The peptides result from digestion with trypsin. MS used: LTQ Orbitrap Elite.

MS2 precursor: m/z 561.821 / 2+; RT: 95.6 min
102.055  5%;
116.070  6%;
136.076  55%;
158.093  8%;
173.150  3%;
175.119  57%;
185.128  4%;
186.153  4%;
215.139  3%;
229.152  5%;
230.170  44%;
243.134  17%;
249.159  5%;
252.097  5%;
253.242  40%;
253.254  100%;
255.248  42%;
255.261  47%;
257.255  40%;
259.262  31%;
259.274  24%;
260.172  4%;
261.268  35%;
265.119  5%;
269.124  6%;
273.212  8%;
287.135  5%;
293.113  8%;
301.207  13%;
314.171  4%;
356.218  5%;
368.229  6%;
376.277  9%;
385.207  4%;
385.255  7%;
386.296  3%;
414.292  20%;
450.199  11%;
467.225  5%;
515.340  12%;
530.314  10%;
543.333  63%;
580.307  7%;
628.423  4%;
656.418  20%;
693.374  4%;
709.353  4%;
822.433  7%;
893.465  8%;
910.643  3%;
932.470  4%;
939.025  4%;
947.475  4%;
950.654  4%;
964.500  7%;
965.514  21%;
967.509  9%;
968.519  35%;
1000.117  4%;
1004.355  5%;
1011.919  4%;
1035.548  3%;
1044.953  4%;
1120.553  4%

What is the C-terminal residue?
Arginine (R)

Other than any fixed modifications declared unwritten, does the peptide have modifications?
Yes. To be listed: a TMT 6/10/11-plex tag on the N-terminus.

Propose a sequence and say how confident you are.
(+229.16)-ALEIYER, probability 98%

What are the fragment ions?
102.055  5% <Imm-E>;
116.070  6% <unknown>;
136.076  55% <Imm-Y>;
158.093  8% <y1-NH3>;
173.150  3% <unknown>;
175.119  57% <y1>;
185.128  4% <unknown>;
186.153  4% <unknown>;
215.139  3% <unknown>;
229.152  5% <unknown>;
230.170  44% <whole tag>;
243.134  17% <unknown>;
249.159  5% <unknown>;
252.097  5% <unknown>;
253.242  40% <unknown>;
253.254  100% <unknown>;
255.248  42% <unknown>;
255.261  47% <unknown>;
257.255  40% <unknown>;
259.262  31% <unknown>;
259.274  24% <unknown>;
260.172  4% <unknown>;
261.268  35% <unknown>;
265.119  5% <unknown>;
269.124  6% <unknown>;
273.212  8% <a1>;
287.135  5% <y2-NH3>;
293.113  8% <unknown>;
301.207  13% <b1>;
314.171  4% <unknown>;
356.218  5% <internal LEI>;
368.229  6% <unknown>;
376.277  9% <unknown>;
385.207  4% <unknown>;
385.255  7% <unknown>;
386.296  3% <a2>;
414.292  20% <b2>;
450.199  11% <y3-NH3>;
467.225  5% <y3>;
515.340  12% <a3>;
530.314  10% <unknown>;
543.333  63% <b3>;
580.307  7% <y4>;
628.423  4% <a4>;
656.418  20% <b4>;
693.374  4% <unknown>;
709.353  4% <y5>;
822.433  7% <y6>;
893.465  8% <unknown>;
910.643  3% <unknown>;
932.470  4% <unknown>;
939.025  4% <unknown>;
947.475  4% <unknown>;
950.654  4% <unknown>;
964.500  7% <unknown>;
965.514  21% <unknown>;
967.509  9% <unknown>;
968.519  35% <unknown>;
1000.117  4% <unknown>;
1004.355  5% <unknown>;
1011.919  4% <unknown>;
1035.548  3% <unknown>;
1044.953  4% <unknown>;
1120.553  4% <unknown>

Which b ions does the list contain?
b1, b2, b3 and b4.